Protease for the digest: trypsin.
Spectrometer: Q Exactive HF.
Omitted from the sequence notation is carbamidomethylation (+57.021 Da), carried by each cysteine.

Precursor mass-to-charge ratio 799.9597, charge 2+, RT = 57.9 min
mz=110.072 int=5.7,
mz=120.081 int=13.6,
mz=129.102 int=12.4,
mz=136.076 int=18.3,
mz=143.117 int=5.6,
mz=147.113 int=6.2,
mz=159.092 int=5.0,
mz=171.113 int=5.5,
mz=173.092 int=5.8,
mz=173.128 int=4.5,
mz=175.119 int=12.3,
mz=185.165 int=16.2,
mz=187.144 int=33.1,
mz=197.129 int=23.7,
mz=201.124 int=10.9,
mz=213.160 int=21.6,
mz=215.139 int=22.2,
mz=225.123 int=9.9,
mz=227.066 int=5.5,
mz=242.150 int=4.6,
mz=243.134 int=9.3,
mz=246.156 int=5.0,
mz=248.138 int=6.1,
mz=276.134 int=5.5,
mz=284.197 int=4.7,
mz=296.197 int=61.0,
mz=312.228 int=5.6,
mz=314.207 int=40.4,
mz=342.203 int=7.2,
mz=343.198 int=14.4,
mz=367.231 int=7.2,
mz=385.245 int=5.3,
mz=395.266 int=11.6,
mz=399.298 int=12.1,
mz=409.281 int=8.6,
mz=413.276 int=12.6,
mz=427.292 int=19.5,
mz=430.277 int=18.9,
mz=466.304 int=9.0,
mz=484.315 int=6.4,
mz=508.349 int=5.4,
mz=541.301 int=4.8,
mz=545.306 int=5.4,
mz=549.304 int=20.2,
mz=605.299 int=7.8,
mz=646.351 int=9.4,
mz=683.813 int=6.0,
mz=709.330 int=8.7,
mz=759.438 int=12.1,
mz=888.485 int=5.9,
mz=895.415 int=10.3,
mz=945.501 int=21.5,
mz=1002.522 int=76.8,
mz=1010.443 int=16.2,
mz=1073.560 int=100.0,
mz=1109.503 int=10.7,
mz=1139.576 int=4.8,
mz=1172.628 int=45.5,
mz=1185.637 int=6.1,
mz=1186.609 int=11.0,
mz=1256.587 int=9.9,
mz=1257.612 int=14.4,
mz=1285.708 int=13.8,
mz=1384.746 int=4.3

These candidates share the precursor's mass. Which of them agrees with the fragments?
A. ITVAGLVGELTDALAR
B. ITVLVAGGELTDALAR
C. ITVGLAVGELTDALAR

B; ITVLVAGGELTDALAR. Ion types: b and y; matched: 12 for A, 15 for B and 12 for C.

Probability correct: 0.99
Annotation: y11 (1073.560), y10 (1002.522), b3-H2O (296.197), y12 (1172.628), b3 (314.207), a2 (187.144), b2-H2O (197.129), b2 (215.139), int VL (213.160), y9 (945.501), b4 (427.292), y4 (430.277), int VL-CO (185.165), y13 (1285.708), int TVLV (413.276), y1 (175.119), a4 (399.298), y7 (759.438), int TV (201.124), int EL-H2O (225.123), y6 (646.351), int EL (243.134), b4-H2O (409.281), y8 (888.485), int VLV (312.228), int VA-CO (143.117), int VA (171.113), y5 (545.306), b5-H2O (508.349), y2 (246.156), int LVA (284.197), int TV-CO (173.128)
Likely also present: TIQFVDWCPTGFK/2 at m/z 799.89, with y1 (147.113), b3 (343.198), y5 (549.304), y6 (709.330), y7 (895.415), y8 (1010.443), y9 (1109.503)